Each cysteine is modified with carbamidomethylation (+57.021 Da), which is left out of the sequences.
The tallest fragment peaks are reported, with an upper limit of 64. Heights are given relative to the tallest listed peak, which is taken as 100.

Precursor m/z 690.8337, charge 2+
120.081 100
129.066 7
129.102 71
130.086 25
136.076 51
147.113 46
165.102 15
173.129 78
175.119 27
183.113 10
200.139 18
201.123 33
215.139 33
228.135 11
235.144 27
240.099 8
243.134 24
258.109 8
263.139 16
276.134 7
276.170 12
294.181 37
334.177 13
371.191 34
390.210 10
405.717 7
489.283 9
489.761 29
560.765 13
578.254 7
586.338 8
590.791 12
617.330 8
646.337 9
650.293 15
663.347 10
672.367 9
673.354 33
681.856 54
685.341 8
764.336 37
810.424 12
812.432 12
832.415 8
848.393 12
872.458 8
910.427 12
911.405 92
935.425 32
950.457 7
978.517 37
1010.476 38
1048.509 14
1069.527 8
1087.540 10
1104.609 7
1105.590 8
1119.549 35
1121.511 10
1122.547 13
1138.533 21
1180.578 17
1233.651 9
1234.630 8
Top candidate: LEQVFN(deam)CVNTR
Certainty: 60%
Runners-up: LEQVFNCVN(deam)TR (confidence 20%)
The doubt is over which residue is modified.
Neutral mass: 1379.653 Da
Labelled peaks for the leading candidate: imm F at 120.08 | y1+ at 175.12 | a2+ at 215.14 | b2+ at 243.13 | y2+ at 276.17 | b3+ at 371.19 | y3+ at 390.21 | y4+ at 489.28 | y9-H2O++ at 560.77 | b5+ at 617.33 | y6+ at 764.34 | y7+ at 911.41 | y8+ at 1010.48 | y9-NH3+ at 1121.51 | y9+ at 1138.53

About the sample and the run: Sampled organism(s): Dicentrarchus labrax. Sample conditions: material: blood serum. Proteins were digested with trypsin. Instrument | Orbitrap Exploris 480.